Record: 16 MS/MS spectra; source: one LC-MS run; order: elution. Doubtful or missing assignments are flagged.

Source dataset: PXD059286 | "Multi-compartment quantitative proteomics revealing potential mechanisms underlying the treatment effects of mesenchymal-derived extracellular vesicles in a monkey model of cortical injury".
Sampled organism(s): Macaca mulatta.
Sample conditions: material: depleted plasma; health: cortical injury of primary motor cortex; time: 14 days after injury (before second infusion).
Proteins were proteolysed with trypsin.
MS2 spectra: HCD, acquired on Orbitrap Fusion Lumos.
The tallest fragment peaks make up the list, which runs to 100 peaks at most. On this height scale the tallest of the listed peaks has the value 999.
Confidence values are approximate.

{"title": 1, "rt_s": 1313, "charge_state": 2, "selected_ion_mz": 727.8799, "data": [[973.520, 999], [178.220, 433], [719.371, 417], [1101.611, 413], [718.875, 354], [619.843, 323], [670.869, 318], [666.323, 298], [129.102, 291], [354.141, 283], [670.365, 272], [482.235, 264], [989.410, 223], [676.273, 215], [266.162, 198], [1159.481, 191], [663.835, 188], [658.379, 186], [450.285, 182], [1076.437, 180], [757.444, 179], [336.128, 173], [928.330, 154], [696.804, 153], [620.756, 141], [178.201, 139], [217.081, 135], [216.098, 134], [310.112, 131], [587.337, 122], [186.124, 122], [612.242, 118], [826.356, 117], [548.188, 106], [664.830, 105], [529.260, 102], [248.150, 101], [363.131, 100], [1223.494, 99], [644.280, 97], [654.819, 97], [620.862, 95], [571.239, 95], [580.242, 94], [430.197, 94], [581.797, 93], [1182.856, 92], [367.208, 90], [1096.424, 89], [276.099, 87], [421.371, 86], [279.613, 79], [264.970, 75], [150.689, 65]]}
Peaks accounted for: {"y3": 450.285, "y4": 587.337, "y5": 658.379, "y6": 757.444, "y8": 973.520, "y9": 1101.611, "y10++": 619.843, "y11++": 670.365, "b2": 217.081, "b3": 354.141, "b4": 482.235, "b11++": 654.819, "y1-H2O": 129.102, "b3-H2O": 336.128, "p-H2O++": 718.875, "p-NH3++": 719.371, "int(HK)": 266.162, "int(THK)": 367.208, "y11++ iso1": 670.869}
Best hit: DTHKSEVAHRFK, secure

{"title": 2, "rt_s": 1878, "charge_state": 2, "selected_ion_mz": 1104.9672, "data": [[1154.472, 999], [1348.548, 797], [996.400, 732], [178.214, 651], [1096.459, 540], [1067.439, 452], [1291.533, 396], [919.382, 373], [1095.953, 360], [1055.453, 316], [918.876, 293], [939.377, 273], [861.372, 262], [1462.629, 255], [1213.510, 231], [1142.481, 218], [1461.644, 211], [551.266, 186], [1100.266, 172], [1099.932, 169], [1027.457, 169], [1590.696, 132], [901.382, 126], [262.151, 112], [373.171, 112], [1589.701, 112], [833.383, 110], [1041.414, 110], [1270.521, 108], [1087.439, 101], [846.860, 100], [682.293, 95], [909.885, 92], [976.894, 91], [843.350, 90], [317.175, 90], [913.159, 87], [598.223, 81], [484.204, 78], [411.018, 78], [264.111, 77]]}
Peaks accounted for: {"y2": 262.151, "y5": 551.266, "y6": 682.293, "y8": 939.377, "y9": 996.400, "y10": 1067.439, "y11": 1154.472, "y12": 1291.533, "y13": 1348.548, "y14": 1461.644, "y15": 1589.701, "y17++": 918.876, "b3": 373.171, "b7": 861.372, "b9": 1055.453, "b10": 1142.481, "b11": 1213.510, "y17-H2O++": 909.885, "b7-H2O": 843.350, "b8-NH3": 901.382, "a7": 833.383, "a9": 1027.457, "p-H2O++": 1095.953, "p-NH3++": 1096.459, "y17++ iso1": 919.382, "y15 iso1": 1590.696}
Best hit: KEDSC[Carbamidomethyl]QLGHSAGPC[Carbamidomethyl]MGMTSR, secure

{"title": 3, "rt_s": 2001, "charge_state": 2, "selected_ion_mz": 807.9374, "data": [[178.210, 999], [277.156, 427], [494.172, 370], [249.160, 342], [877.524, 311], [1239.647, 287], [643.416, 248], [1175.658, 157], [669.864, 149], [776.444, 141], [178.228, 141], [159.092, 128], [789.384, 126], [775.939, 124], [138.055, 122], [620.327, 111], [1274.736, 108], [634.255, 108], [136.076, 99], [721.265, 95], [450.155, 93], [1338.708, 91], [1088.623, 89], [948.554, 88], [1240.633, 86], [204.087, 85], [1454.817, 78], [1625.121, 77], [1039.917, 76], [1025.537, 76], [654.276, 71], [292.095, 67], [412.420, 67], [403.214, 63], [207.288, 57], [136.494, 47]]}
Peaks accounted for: {"y6": 643.416, "y8": 877.524, "y9": 948.554, "y12": 1239.647, "y12++": 620.327, "y13": 1338.708, "y13++": 669.864, "b2": 277.156, "y11-CH4SO": 1088.623, "y12-CH4SO": 1175.658, "a2": 249.160, "p-CH4SO++": 775.939, "int(SGM[Oxidation])": 292.095, "immonium Y": 136.076, "p-CH4SO++ iso1": 776.444}
Best hit: IYVSGM[Oxidation]APHPSLAKK, probable

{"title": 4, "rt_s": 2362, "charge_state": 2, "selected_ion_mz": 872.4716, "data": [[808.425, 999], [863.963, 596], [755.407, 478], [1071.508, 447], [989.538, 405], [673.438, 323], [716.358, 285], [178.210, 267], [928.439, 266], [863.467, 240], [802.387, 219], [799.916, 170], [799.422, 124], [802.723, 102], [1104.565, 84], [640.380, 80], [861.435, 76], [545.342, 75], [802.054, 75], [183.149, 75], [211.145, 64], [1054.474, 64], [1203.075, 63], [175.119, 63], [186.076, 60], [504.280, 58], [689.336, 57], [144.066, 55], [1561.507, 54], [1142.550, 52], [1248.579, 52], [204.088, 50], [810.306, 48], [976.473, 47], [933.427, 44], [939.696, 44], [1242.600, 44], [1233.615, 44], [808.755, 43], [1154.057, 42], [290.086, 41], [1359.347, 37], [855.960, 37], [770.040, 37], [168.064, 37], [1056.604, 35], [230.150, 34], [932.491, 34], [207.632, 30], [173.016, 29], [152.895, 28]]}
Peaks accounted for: {"y6": 673.438, "y10": 989.538, "y11": 1104.565, "y12": 1233.615, "b5": 640.380, "b6": 755.407, "b10": 1071.508, "b11": 1142.550, "b15++": 799.422, "b10-NH3": 1054.474, "p-H2O++": 863.467, "p-NH3++": 863.963}
Best hit: RIQIEDGSGDAVLSRK, probable

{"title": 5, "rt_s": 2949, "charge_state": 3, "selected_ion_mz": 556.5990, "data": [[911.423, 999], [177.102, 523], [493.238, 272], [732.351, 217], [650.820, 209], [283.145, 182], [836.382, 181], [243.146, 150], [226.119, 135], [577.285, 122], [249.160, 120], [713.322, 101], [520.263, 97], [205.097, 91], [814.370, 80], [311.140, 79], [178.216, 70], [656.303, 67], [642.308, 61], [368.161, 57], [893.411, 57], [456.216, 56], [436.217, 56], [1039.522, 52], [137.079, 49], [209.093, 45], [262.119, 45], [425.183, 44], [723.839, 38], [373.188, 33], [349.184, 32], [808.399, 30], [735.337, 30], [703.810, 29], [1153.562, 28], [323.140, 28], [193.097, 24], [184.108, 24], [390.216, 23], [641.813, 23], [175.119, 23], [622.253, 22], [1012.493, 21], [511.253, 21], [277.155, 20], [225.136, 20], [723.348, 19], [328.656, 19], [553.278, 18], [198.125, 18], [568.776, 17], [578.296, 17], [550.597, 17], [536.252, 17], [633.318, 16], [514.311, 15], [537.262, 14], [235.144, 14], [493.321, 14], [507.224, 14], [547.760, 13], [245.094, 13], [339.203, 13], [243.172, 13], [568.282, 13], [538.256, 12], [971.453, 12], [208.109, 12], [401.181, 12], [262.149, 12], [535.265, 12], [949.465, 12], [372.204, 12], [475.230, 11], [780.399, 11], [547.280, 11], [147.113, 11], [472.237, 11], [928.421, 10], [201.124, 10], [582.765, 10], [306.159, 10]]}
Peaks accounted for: {"y1": 175.119, "y2": 262.149, "y3": 349.184, "y4": 436.217, "y5": 493.238, "y6": 656.303, "y6++": 328.656, "y7": 713.322, "y8": 814.370, "y9": 911.423, "y9++": 456.216, "y10": 1039.522, "y10++": 520.263, "y11": 1153.562, "y11++": 577.285, "y12++": 650.820, "y13++": 732.351, "b2": 205.097, "b3": 368.161, "b9": 1012.493, "y5-H2O": 475.230, "y9-H2O": 893.411, "y10-H2O++": 511.253, "y11-H2O++": 568.282, "y11-NH3++": 568.776, "y12-H2O++": 641.813, "y12-NH3++": 642.308, "y13-H2O++": 723.348, "y13-NH3++": 723.839, "a2": 177.102, "p-H2O+++": 550.597, "int(NK)": 243.146, "int(FN)": 262.119, "int(FY-CO)": 283.145, "int(FY)": 311.140, "int(FNK)": 390.216, "int(YFN)": 425.183, "int(YFNK)": 553.278}
Best hit: GFYFNKPTGYGSSSR, secure

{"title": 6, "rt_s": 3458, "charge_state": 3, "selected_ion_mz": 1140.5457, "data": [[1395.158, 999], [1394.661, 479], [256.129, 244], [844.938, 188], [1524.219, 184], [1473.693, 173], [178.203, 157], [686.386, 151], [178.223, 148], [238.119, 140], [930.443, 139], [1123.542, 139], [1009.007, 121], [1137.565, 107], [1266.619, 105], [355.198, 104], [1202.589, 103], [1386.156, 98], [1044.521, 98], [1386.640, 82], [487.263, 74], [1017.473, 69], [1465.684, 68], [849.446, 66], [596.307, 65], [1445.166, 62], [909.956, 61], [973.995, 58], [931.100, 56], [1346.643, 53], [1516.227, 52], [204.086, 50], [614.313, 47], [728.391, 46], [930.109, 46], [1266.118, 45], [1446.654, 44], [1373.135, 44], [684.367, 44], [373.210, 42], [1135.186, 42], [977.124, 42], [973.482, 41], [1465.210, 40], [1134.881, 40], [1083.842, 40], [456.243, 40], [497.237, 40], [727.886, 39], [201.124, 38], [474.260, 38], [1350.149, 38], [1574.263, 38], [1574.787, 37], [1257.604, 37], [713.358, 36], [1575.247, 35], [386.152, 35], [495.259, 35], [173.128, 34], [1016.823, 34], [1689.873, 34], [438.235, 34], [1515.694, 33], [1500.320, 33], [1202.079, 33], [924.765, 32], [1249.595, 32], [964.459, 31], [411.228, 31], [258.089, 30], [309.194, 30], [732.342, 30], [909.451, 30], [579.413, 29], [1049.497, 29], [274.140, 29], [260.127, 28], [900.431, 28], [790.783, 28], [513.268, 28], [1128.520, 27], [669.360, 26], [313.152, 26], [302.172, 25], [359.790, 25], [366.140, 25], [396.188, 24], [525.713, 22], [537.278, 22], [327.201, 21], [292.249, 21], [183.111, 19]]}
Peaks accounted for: {"y4": 487.263, "y6": 713.358, "y11++": 684.367, "y12++": 727.886, "y14++": 844.938, "y15++": 909.451, "y16++": 973.482, "y17++": 1009.007, "y18++": 1044.521, "y19++": 1137.565, "y20++": 1202.079, "y21++": 1266.118, "y23++": 1394.661, "y24++": 1445.166, "y25++": 1473.693, "y26++": 1524.219, "y27+++": 1049.497, "b3": 274.140, "b4": 373.210, "b5": 474.260, "b10": 1017.473, "y13-NH3": 1574.787, "y21-NH3++": 1257.604, "y23-NH3++": 1386.156, "y26-NH3++": 1515.694, "b3-H2O": 256.129, "b4-H2O": 355.198, "b5-H2O": 456.243, "b6-H2O": 513.268, "b7-H2O": 614.313, "b11-H2O": 1128.520, "p-NH3+++": 1134.881, "int(TGT)": 260.127, "int(TTV)": 302.172, "int(TNP)": 313.152, "int(PC[Carbamidomethyl]Q)": 386.152, "y12++ iso1": 728.391, "y15++ iso1": 909.956, "y21++ iso1": 1266.619, "y23++ iso1": 1395.158}
Best hit: ATTVTGTPC[Carbamidomethyl]QEWAAQEPHSHRIFTPETNPR, secure

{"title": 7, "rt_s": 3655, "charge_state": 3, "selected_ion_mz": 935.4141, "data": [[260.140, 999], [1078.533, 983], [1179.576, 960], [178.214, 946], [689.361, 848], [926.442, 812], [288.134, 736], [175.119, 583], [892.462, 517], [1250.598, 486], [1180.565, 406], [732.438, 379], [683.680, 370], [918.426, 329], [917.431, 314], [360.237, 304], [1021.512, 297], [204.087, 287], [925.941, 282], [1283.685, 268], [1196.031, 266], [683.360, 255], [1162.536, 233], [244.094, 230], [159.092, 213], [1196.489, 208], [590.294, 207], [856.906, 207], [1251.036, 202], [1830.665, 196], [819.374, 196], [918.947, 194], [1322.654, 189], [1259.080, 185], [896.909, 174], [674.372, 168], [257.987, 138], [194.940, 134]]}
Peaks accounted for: {"y1": 175.119, "y3": 360.237, "y7": 732.438, "y8": 892.462, "y9": 1021.512, "y10": 1078.533, "y11": 1179.576, "y11++": 590.294, "b2": 288.134, "a2": 260.140, "int(QD)": 244.094, "immonium W": 159.092}
Best hit: TWQDC[Carbamidomethyl]DYKDAAEAATGEC[Carbamidomethyl]TATVGKR, probable

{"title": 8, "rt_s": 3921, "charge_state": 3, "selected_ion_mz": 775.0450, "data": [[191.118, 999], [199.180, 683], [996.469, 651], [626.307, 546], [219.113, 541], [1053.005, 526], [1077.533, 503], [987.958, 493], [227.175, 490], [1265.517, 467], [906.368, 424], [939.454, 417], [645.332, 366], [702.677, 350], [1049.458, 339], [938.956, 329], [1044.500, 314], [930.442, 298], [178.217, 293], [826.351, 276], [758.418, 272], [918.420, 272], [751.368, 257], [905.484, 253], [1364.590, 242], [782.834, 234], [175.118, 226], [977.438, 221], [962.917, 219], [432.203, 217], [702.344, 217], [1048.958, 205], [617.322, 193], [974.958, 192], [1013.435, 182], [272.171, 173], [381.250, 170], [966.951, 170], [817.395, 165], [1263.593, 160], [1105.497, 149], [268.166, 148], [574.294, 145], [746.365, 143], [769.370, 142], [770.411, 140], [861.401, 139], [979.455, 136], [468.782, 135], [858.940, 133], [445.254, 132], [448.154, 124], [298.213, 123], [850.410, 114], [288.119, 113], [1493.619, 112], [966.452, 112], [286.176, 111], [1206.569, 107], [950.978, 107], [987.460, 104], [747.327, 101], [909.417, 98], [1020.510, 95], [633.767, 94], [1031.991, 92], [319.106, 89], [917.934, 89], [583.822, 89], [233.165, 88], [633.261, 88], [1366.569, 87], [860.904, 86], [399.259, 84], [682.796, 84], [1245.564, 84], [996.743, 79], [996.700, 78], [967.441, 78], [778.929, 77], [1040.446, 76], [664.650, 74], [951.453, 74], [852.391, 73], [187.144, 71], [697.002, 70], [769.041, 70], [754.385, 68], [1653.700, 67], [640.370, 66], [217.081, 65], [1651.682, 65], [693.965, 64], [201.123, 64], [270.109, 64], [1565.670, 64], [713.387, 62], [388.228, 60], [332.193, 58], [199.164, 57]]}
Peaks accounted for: {"y1": 175.118, "y7++": 468.782, "y9++": 583.822, "y10++": 640.370, "y12++": 778.929, "y13++": 858.940, "y14++": 938.956, "y15++": 996.469, "y15+++": 664.650, "y16++": 1053.005, "y16+++": 702.344, "y17+++": 751.368, "b2": 219.113, "b3": 332.193, "y11-NH3++": 713.387, "y12-NH3++": 770.411, "y13-NH3++": 850.410, "y14-NH3++": 930.442, "y15-H2O++": 987.460, "y15-NH3++": 987.958, "y16-NH3++": 1044.500, "a2": 191.118, "p-H2O+++": 769.041, "p-NH3+++": 769.370, "y16+++ iso1": 702.677, "y14++ iso1": 939.454}
Best hit: AFLDC[Carbamidomethyl]C[Carbamidomethyl]NYITELRRQHAR, secure
Probably co-isolated: LLATLC[Carbamidomethyl]SAEVC[Carbamidomethyl]QC[Carbamidomethyl]AEGKC[Carbamidomethyl]PR, 3+, precursor 775.03. Ions: b2 227.175, y2 272.171, b3 298.213, b4 399.259, y3 432.203, y5 617.322, y6 746.365, y7 817.395, y10 1265.517, y11 1364.590, y12 1493.619

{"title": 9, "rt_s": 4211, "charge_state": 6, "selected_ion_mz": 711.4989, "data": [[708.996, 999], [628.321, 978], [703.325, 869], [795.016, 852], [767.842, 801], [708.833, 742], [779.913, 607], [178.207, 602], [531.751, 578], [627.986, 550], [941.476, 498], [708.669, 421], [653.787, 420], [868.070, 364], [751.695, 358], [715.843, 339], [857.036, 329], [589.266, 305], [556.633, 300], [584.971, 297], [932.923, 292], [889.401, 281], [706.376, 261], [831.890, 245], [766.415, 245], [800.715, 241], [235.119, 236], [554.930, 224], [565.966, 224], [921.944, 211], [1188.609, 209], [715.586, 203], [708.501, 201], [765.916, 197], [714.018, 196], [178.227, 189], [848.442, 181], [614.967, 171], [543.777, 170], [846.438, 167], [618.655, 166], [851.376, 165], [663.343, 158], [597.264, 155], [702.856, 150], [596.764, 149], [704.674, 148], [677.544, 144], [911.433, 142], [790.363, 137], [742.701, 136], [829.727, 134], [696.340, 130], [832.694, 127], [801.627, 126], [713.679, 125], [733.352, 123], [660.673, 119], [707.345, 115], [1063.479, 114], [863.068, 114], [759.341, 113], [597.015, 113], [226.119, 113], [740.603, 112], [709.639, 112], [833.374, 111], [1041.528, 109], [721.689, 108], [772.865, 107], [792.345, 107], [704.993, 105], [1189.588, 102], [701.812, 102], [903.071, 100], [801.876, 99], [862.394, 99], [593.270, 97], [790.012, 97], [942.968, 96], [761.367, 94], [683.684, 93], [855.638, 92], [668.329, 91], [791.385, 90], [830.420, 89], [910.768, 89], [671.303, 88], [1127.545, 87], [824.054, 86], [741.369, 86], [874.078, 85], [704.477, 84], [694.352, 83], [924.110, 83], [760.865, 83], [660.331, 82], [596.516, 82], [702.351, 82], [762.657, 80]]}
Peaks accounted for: {"y5": 702.351, "y8++": 531.751, "y9++": 589.266, "y10++": 653.787, "y11++": 703.325, "y12++": 767.842, "y13++": 831.890, "y13+++": 554.930, "y14++": 889.401, "y14+++": 593.270, "y15++": 932.923, "y16+++": 671.303, "y17++": 1063.479, "y18+++": 762.657, "y19+++": 795.016, "y21+++": 857.036, "b6": 830.420, "b11++": 706.376, "b12++": 779.913, "b13++": 848.442, "b13+++": 565.966, "b14+++": 584.971, "b15++": 941.476, "b15+++": 627.986, "b16+++": 660.331, "b17+++": 713.679, "b18+++": 751.695, "b19+++": 800.715, "b20+++": 829.727, "b21+++": 868.070, "b22+++": 910.768, "p-H2O^6": 708.501, "p-NH3^6": 708.669, "b15+++ iso1": 628.321, "p-NH3^6 iso1": 708.833, "p-NH3^6 iso2": 708.996, "b17+++ iso1": 714.018}
Best hit: YRYAYLLRPSQFHGEPC[Carbamidomethyl]NFSDKEVEDC[Carbamidomethyl]VTNRPC[Carbamidomethyl]R, secure

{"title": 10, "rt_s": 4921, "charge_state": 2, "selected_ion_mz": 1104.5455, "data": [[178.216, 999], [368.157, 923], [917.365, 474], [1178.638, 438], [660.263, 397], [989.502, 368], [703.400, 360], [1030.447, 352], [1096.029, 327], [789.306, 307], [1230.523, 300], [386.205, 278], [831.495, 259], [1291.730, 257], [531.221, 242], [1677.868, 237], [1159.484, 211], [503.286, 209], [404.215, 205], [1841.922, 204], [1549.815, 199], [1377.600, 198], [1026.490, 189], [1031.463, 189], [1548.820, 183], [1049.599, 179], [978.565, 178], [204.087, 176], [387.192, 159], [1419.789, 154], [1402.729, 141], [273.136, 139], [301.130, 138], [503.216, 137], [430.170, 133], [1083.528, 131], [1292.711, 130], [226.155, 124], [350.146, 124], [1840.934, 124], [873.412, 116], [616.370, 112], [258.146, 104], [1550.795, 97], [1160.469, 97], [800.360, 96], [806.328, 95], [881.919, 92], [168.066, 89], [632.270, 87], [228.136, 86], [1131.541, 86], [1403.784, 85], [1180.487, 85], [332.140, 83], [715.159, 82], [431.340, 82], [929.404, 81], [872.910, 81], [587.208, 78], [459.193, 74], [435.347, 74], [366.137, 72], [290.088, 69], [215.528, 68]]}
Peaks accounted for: {"y3": 404.215, "y4": 503.286, "y5": 616.370, "y6": 703.400, "y7": 831.495, "y8": 978.565, "y9": 1049.599, "y10": 1178.638, "y11": 1291.730, "y12": 1419.789, "y13": 1548.820, "y14": 1677.868, "y15": 1840.934, "y16++": 989.502, "b3": 368.157, "b4": 531.221, "b5": 660.263, "b6": 789.306, "b7": 917.365, "b8": 1030.447, "b9": 1159.484, "b10": 1230.523, "b11": 1377.600, "y2-H2O": 258.146, "y3-H2O": 386.205, "y3-NH3": 387.192, "b3-H2O": 350.146, "a5": 632.270, "p-NH3++": 1096.029, "int(VQ)": 228.136, "int(HY-CO)": 273.136, "int(HY)": 301.130, "int(EHY)": 430.170, "y13 iso1": 1549.815, "y15 iso1": 1841.922}
Best hit: TEHYEEQIEAFKSIVQEK, secure

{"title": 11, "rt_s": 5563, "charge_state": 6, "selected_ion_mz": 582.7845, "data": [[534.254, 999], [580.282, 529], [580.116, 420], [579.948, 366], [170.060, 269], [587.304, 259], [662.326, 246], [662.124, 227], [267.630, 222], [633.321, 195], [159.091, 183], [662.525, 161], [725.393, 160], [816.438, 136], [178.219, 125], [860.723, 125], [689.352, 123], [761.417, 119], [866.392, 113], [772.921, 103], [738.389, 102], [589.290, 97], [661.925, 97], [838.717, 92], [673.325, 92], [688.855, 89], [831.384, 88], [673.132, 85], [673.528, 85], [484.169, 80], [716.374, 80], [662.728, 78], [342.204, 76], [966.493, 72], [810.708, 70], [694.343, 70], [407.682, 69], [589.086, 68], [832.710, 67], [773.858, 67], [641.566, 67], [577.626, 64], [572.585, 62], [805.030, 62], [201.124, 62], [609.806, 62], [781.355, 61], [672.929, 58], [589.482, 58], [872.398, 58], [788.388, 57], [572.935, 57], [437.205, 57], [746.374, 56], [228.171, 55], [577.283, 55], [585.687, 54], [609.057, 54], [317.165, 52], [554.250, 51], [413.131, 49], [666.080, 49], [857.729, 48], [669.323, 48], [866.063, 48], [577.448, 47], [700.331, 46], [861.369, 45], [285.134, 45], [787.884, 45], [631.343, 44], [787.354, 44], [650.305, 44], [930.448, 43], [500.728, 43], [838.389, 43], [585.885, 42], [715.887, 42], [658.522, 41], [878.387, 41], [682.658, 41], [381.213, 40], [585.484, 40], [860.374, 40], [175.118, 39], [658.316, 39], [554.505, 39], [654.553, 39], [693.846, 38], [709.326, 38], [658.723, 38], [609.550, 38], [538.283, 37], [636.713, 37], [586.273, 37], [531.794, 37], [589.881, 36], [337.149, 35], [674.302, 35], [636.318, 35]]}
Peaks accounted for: {"y1": 175.118, "y3": 437.205, "y4": 534.254, "y4++": 267.630, "y5": 633.321, "y5++": 317.165, "y6": 761.417, "y6++": 381.213, "y9++": 531.794, "y11++": 631.343, "y12++": 688.855, "y13++": 738.389, "y14+++": 538.283, "y15+++": 587.304, "b6": 831.384, "b7": 930.448, "b20+++": 810.708, "b6-NH3++": 407.682, "p-NH3^6": 579.948, "immonium W": 159.091, "p-NH3^6 iso1": 580.116, "p-NH3^6 iso2": 580.282, "y12++ iso1": 689.352}
Best hit: WERPFDVEATKEEDFHVDQATTVKVPMMR, probable

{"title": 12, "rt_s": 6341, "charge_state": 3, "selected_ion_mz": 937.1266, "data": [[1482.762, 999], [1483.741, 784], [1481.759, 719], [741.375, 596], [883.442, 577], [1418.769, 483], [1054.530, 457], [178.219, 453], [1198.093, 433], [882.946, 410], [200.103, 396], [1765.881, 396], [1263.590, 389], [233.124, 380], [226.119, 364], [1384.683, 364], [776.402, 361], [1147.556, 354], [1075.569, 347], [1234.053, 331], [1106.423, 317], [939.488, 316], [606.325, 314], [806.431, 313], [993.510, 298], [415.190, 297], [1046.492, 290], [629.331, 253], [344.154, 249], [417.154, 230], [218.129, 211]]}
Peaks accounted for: {"y7": 776.402, "y12": 1384.683, "y13": 1481.759, "y13++": 741.375, "y15++": 882.946, "y16++": 939.488, "y18++": 1054.530, "y19++": 1147.556, "y20++": 1198.093, "b4": 344.154, "b5": 415.190, "y15++ iso1": 883.442, "y13 iso1": 1482.762}
Best hit: SGAQATWTELPWPHEKVDGALC[Carbamidomethyl]VEK, probable

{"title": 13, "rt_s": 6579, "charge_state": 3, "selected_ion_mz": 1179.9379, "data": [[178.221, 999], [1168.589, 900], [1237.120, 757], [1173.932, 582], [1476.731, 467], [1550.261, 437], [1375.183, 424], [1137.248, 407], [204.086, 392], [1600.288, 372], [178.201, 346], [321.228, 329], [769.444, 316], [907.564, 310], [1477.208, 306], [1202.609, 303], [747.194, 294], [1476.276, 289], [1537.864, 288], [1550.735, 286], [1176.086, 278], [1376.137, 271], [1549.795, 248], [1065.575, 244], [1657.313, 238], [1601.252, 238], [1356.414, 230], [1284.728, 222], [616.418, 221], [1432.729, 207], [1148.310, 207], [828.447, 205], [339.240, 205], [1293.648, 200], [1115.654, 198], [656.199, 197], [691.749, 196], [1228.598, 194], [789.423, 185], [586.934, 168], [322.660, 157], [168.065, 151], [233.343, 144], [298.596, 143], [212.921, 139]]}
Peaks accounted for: {"y21++": 1168.589, "y22++": 1237.120, "y23++": 1293.648, "y24++": 1375.183, "y25++": 1432.729, "y28++": 1600.288, "b3": 339.240, "b7": 789.423, "b9": 1065.575, "b10": 1202.609, "y22-NH3++": 1228.598, "b3-H2O": 321.228, "p-H2O+++": 1173.932}
Best hit: KPITFSDYIHPVC[Carbamidomethyl]LPDRETAASLFQAGYKGR, uncertain

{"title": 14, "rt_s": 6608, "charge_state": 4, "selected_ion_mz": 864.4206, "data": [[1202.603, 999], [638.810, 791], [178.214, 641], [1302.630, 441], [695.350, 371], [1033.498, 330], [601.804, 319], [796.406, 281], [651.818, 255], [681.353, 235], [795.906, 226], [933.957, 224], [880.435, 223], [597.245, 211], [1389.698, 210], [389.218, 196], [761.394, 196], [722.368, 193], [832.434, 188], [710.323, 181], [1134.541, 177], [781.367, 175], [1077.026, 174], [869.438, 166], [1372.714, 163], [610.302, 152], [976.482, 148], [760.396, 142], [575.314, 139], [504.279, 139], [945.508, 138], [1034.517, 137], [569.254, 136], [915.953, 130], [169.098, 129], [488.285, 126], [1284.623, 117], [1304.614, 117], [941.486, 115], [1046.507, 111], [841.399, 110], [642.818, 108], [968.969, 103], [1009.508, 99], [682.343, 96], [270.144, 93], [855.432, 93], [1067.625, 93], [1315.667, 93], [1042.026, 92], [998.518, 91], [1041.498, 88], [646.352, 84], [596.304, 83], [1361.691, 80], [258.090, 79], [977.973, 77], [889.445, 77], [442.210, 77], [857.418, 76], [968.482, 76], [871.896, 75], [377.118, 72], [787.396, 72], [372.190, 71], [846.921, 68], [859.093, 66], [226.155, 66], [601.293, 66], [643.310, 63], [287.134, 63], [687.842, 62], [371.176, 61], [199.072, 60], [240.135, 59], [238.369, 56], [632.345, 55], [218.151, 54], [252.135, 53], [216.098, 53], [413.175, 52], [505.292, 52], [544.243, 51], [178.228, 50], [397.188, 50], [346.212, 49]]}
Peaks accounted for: {"y3": 389.218, "y4": 488.285, "y6": 646.352, "y7": 760.396, "y8": 889.445, "y9": 976.482, "y10": 1033.498, "y11": 1134.541, "y13": 1302.630, "y13++": 651.818, "b2": 226.155, "b9": 1067.625, "b12++": 722.368, "b13++": 795.906, "b14++": 869.438, "b15++": 933.957, "b17++": 1041.498, "b18++": 1077.026, "y3-NH3": 372.190, "y13-H2O": 1284.623, "y13-H2O++": 642.818, "y13-NH3++": 643.310, "b13-NH3++": 787.396, "b16-H2O++": 968.482, "b16-NH3++": 968.969, "b21-H2O++": 1202.603, "int(APA)": 240.135, "int(PAT-H2O)": 252.135, "int(PAT)": 270.144, "int(SQA)": 287.134, "b13++ iso1": 796.406}
Best hit: KPWEKLVSVTC[Carbamidomethyl]DFFESQAPATGSENSAVNQK, secure

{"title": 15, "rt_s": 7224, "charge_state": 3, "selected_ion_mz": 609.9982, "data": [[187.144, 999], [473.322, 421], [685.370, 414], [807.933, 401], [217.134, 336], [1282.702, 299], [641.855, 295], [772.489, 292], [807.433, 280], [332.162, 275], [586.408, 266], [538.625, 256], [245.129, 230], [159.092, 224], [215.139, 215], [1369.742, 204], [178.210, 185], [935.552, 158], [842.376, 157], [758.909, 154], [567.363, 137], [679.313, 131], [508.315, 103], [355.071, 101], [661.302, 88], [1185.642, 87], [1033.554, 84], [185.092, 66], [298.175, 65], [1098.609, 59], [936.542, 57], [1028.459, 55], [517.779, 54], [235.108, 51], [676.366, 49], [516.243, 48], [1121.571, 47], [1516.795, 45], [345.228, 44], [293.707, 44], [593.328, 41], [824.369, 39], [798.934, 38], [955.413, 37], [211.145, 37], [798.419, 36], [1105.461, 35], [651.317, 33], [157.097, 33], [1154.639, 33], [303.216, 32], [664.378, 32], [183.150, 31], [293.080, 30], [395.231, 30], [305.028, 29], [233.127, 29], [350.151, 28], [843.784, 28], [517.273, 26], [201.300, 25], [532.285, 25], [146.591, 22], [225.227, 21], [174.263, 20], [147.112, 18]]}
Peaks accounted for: {"y1": 147.112, "y2": 303.216, "y4": 473.322, "y5": 586.408, "y5++": 293.707, "y6": 772.489, "y7": 935.552, "y8": 1098.609, "y9": 1185.642, "y9++": 593.328, "y10": 1282.702, "y10++": 641.855, "y11": 1369.742, "y11++": 685.370, "y12": 1516.795, "y12++": 758.909, "y13++": 807.433, "y13+++": 538.625, "b2": 215.139, "y11-H2O++": 676.366, "y13-H2O++": 798.419, "a2": 187.144, "int(SP-CO)": 157.097, "int(LP-CO)": 183.150, "int(SP)": 185.092, "int(LP)": 211.145, "int(PF-CO)": 217.134, "int(FS)": 235.108, "int(PF)": 245.129, "int(PFS)": 332.162, "int(YW)": 350.151, "int(PFSPSY)": 679.313, "immonium W": 159.092, "y13++ iso1": 807.933}
Best hit: TLPFSPSYYWIGIRK, secure

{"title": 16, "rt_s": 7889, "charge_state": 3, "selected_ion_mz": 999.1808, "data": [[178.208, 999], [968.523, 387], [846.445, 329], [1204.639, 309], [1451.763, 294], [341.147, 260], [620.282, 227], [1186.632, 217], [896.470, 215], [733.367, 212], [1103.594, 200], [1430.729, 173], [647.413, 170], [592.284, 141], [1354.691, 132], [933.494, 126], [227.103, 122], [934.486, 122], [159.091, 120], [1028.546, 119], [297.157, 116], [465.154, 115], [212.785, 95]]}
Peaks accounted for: {"y8": 968.523, "y11": 1354.691, "y12": 1451.763, "y15++": 896.470, "b7": 620.282, "b8": 733.367, "b9": 846.445, "b10": 933.494, "b12": 1103.594, "b13": 1204.639, "b15": 1430.729, "b11-H2O": 1028.546, "b13-H2O": 1186.632, "a7": 592.284, "int(PE)": 227.103, "int(PEN)": 341.147, "immonium W": 159.091}
Best hit: [Gln->pyro-Glu]-QAVGSGHLLSLGTPENPSWLSLHLQDQK, probable